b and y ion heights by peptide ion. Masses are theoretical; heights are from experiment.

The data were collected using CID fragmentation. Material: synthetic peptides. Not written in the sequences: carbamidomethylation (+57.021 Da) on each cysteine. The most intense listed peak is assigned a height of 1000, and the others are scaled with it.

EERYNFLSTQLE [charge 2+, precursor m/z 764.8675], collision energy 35
259.09 [30] [b2] 261.14 [140] [y2]
389.20 [80] [y3] 415.19 [40] [b3]
476.73 [20] [b7^2] 490.25 [150] [y4]
520.25 [30] [b8^2] 570.77 [40] [b9^2]
577.28 [340] [y5] 578.26 [130] [b4]
634.80 [320] [b10^2] 635.82 [220] [y10^2]
690.37 [350] [y6] 691.34 [880] [b11^2]
692.30 [770] [b5] 700.35 [50] [y11^2]
837.44 [100] [y7] 839.37 [270] [b6]
951.48 [40] [y8] 952.45 [1000] [b7]
1039.48 [350] [b8] 1114.54 [40] [y9]
1140.53 [200] [b9] 1268.59 [410] [b10]
1270.64 [30] [y10] 1381.67 [20] [b11]

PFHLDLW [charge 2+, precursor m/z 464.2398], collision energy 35
205.10 [610] [y1] 245.13 [10] [b2]
305.65 [30] [b5^2] 318.18 [200] [y2]
342.18 [30] [y5^2] 362.19 [70] [b6^2]
382.19 [80] [b3] 415.71 [40] [y6^2]
433.21 [120] [y3] 495.27 [190] [b4]
546.29 [60] [y4] 610.30 [330] [b5]
723.38 [1000] [b6] 830.42 [10] [y6]

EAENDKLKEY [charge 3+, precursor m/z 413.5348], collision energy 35
182.08 [50] [y1] 276.66 [30] [y4^2]
340.70 [60] [y5^2] 398.22 [450] [y6^2]
439.22 [100] [y3] 455.24 [1000] [y7^2]
519.76 [790] [y8^2] 529.26 [10] [b9^2]
552.30 [140] [y4] 555.28 [20] [y9^2]

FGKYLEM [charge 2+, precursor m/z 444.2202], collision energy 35
150.06 [350] [y1] 205.10 [50] [b2]
279.10 [90] [y2] 333.19 [60] [b3]
369.69 [210] [b6^2] 392.18 [20] [y3]
496.26 [50] [b4] 555.25 [30] [y4]
609.34 [330] [b5] 683.34 [130] [y5]
738.38 [1000] [b6] 740.36 [210] [y6]

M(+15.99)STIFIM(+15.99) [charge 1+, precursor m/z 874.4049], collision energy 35
279.14 [138] [y2] 336.12 [34] [b3]
426.21 [1000] [y3] 449.21 [103] [b4]
539.29 [345] [y4] 596.27 [724] [b5]
640.34 [155] [y5] 709.36 [948] [b6]